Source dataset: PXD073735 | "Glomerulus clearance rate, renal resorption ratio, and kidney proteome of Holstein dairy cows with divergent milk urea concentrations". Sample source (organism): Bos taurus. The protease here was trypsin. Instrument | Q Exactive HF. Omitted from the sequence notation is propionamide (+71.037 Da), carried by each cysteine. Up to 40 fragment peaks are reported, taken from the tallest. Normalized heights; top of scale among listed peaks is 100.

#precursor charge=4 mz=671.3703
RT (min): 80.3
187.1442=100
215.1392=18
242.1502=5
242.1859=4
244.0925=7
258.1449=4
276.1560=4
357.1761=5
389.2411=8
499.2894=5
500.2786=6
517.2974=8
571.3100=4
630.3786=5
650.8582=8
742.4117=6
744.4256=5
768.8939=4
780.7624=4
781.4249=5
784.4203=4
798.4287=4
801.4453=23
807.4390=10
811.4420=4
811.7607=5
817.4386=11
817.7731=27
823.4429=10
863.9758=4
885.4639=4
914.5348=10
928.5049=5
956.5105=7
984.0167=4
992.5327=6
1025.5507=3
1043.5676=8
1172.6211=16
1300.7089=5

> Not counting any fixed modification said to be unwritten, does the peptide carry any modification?
No, none to report.

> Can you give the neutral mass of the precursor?
Taking the proton mass 1.00728 off the m/z and then multiplying by 4 gives 2681.452 Da.

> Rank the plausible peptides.
#1 TIQDLKQEIEALKEEIGNIQLEK (very strong)

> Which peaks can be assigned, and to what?
276.1560	y2
389.2411	y3
517.2974	y4
630.3786	y5
744.4256	y6
801.4453	y7
914.5348	y8
1043.5676	y9
1172.6211	y10
1300.7089	y11
650.8582	y11^2
807.4390	y14^2
863.9758	y15^2
928.5049	y16^2
992.5327	y17^2
742.4117	y19^3
780.7624	y20^3
823.4429	y21^3
215.1392	b2
571.3100	b5
956.5105	b8
258.1449	y2-18
499.2894	y4-18
500.2786	y4-17
784.4203	y7-17
1025.5507	y9-18
798.4287	y14-18^2
984.0167	y17-17^2
811.4420	b14-18^2
187.1442	a2
242.1502	int(IQ)
242.1859	int(LK)
244.0925	int(QD)
357.1761	int(IQD)

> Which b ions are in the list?
b2, b5 and b8.

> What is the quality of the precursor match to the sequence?
With a calculated m/z of 671.3695, the error comes to +1.3 ppm.

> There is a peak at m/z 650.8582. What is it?
The peak at m/z 650.8582 is y11^2: the last 11 residues (KEEIGNIQLEK), charge 2+.

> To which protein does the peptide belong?
Kinectin 1 (KTN1, A0AAA9SFW6), residues 830 to 852.